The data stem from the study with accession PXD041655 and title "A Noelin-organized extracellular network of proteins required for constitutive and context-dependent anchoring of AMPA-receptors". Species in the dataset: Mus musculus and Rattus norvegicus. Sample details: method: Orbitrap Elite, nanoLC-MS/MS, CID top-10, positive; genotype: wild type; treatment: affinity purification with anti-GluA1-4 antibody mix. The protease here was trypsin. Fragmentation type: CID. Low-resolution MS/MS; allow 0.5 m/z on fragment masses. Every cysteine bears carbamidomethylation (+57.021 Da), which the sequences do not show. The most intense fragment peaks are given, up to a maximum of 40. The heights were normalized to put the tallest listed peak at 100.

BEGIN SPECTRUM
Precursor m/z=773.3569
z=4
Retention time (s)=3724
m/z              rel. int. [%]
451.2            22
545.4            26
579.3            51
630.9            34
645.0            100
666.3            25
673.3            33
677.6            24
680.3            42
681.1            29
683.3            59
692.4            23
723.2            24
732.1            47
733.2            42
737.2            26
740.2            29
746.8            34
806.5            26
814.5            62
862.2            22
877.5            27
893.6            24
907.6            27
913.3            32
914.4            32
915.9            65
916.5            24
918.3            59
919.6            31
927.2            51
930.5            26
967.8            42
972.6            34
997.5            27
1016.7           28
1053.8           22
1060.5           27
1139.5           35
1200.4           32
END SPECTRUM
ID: LKEAQNTCAMLTTFNEVDMSNIQEM[Oxidation]R (fairly high)
Modifications: oxidation on M25
Chemical formula: C126H208N36O46S4
Explained intensity: 37%
Bonds covered: 11 of 25
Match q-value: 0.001
Observed mass: 3089.398 Da
Peak assignments: y3 451.2, y4 579.3, b11++ 630.9, b6-H2O 666.3, y5 692.4, b13-H2O++ 723.2, b13++ 732.1, y6 806.5, y7 893.6, y15++ 915.9, b16++ 927.2, y16++ 972.6, b9 1016.7, y9 1139.5, b21++ 1200.4